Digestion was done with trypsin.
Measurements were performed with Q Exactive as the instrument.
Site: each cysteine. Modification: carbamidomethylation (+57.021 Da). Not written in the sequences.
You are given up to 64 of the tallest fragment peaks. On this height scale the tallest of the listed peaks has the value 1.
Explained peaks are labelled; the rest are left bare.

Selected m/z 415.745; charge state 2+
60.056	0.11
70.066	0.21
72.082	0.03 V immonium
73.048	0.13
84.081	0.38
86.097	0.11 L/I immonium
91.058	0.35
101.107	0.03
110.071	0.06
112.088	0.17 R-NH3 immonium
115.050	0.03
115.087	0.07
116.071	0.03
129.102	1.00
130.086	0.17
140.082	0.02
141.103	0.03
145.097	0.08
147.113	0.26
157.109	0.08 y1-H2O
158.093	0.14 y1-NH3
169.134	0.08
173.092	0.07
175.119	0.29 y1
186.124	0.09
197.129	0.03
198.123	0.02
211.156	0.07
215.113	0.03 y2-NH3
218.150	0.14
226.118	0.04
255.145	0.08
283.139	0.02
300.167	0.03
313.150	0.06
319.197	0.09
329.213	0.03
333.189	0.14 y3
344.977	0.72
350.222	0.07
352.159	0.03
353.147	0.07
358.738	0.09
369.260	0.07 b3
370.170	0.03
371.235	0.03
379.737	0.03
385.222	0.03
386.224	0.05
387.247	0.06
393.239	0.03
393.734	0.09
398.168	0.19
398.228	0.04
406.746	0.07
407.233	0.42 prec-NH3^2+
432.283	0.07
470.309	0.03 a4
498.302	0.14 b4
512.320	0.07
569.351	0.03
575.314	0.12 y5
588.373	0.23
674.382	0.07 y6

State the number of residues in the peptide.
Residue count: 7.

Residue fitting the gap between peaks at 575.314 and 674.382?
It works out to 99.068, which fits valine (V) (residue mass 99.068).

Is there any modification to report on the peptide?
Nope.

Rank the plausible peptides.
RVLETGR 0.99
Likely co-fragmented peptide: GGKGVLTAK/2 at m/z 415.76, with b2 115.050, y1 147.113, y2 218.150, b4 300.167, y3 319.197, y4 432.283, b6 512.320, y6 588.373